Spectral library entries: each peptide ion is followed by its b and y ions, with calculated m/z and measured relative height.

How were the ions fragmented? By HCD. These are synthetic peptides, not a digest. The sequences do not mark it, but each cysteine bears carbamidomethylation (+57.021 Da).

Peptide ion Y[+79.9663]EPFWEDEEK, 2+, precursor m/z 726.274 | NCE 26
```text
147.113(3) = y1+
276.155(2) = y2+
373.080(29) = b2+
520.225(4) = y4+
540.238(100) = y8++
617.201(2) = b4+
649.268(11) = y5+
803.280(2) = b5+
835.347(25) = y6+
982.415(7) = y7+
1079.468(67) = y8+
```

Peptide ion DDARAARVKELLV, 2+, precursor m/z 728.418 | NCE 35
```text
231.061(3) = b2+
231.170(4) = y2+
378.691(1) = b7++
458.199(2) = b4+
492.273(3) = b9++
556.794(6) = b10++
577.872(1) = y10++
601.392(1) = y5+
613.391(100) = y11++
669.878(6) = b12++
670.904(19) = y12++
855.443(2) = b8+
998.636(3) = y9+
```

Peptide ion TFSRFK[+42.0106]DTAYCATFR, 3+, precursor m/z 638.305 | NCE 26
```text
175.119(4) = y1+
249.123(13) = b2+
322.187(4) = y2+
327.655(14) = y5++
405.219(6) = b6++
409.187(28) = y6++
423.235(18) = y3+
444.705(4) = y7++
462.732(9) = b7++
492.257(2) = b4+
494.272(47) = y4+
513.256(19) = b8++
548.775(18) = b9++
630.306(5) = b10++
639.325(4) = b5+
654.303(85) = y5+
710.322(1) = b11++
789.380(2) = y12++
809.430(9) = b6+
817.366(94) = y6+
832.896(100) = y13++
888.403(25) = y7+
906.430(16) = y14++
924.457(15) = b7+
989.451(10) = y8+
1025.505(12) = b8+
1096.542(55) = b9+
1104.478(11) = y9+
1259.605(12) = b10+
```

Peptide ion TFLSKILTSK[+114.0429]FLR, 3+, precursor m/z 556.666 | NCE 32
```text
175.119(28) = y1+
249.123(52) = b2+
288.203(8) = y2+
339.208(6) = y4++
362.207(3) = b3+
382.724(6) = y5++
433.248(4) = y6++
435.271(22) = y3+
449.239(2) = b4+
577.334(4) = b5+
610.380(22) = y9++
653.896(55) = y10++
677.409(13) = y4+
690.419(9) = b6+
710.438(100) = y11++
764.441(35) = y5+
783.972(17) = y12++
803.503(4) = b7+
865.489(62) = y6+
904.550(3) = b8+
978.573(77) = y7+
1091.657(38) = y8+
1219.752(2) = y9+
1306.784(2) = y10+
```

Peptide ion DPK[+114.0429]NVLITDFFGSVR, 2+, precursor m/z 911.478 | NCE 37
```text
175.119(16) = y1+
213.087(3) = b2+
274.187(4) = y2+
361.219(3) = y3+
418.241(8) = y4+
455.225(37) = b3+
565.309(6) = y5+
569.268(8) = b4+
668.336(11) = b5+
712.378(64) = y6+
781.420(5) = b6+
827.405(14) = y7+
853.965(5) = y14++
928.452(58) = y8+
1041.536(59) = y9+
1154.620(100) = y10+
1253.689(37) = y11+
1367.732(55) = y12+
1609.870(6) = y13+
```

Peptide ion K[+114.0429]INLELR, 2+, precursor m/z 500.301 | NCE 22
```text
175.119(12) = y1+
288.203(37) = y2+
356.229(42) = b2+
417.246(18) = y3+
470.272(11) = b3+
530.330(19) = y4+
583.356(9) = b4+
644.373(100) = y5+
712.399(20) = b5+
757.457(10) = y6+
825.483(8) = b6+
```

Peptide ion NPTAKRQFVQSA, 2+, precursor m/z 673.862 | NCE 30
```text
177.087(10) = y2+
212.103(34) = b2+
305.146(38) = y3+
313.151(15) = b3+
384.188(8) = b4+
472.259(10) = b8++
521.793(35) = b9++
568.315(31) = y10++
585.823(92) = b10++
616.841(100) = y11++
629.339(47) = b11++
668.384(8) = b6+
796.442(8) = b7+
835.442(29) = y7+
943.511(18) = b8+
963.537(37) = y8+
1034.574(44) = y9+
1042.579(58) = b9+
1135.622(28) = y10+
```